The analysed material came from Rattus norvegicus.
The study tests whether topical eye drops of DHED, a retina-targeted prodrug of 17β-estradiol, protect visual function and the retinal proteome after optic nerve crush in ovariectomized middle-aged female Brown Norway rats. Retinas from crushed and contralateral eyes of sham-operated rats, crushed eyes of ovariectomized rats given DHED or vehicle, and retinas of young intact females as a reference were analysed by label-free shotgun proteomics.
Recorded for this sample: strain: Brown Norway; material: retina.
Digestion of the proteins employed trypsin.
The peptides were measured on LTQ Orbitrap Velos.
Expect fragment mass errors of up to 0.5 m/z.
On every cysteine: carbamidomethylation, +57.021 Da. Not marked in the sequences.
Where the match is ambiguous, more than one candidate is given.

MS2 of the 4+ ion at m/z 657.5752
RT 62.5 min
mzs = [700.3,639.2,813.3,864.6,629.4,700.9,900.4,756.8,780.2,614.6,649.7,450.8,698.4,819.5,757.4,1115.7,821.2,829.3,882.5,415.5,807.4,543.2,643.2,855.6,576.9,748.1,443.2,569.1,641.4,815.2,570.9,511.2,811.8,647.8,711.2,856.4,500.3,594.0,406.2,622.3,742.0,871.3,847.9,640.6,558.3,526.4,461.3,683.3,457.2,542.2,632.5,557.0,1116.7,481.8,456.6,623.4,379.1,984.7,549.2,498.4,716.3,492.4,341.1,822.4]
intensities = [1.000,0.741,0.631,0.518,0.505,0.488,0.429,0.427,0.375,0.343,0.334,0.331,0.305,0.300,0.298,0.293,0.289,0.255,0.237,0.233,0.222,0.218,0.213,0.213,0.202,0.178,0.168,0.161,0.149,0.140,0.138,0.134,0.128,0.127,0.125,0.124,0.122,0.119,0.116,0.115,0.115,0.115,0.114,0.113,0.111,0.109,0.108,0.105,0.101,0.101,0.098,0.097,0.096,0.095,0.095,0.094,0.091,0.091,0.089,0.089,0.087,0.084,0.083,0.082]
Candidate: TAVDLESLASQLTADLQEVSEDHR
Est. probability: 99%
Modified residues: none; Chemical formula: C109H179N31O44; Bonds covered: 14 of 23; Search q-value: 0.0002; Source protein: Retinol-binding protein 3 (Rbp3, G3V8Q4); Residues: 673-696; Neutral mass: 2626.272 Da
Peak assignments: 643.2 y5; 871.3 y7; 557.0 y9²⁺; 649.7 y11²⁺; 700.3 y12²⁺; 756.8 y13²⁺; 821.2 y14²⁺; 864.6 y15²⁺; 819.5 y22³⁺; 500.3 b5; 629.4 b6; 716.3 b7; 829.3 b8; 1115.7 b11; 815.2 b16²⁺; 698.4 b7-H2O; 614.6 b12²⁺ or y10²⁺; 900.4 b9 or y16²⁺; 1116.7 b11 iso1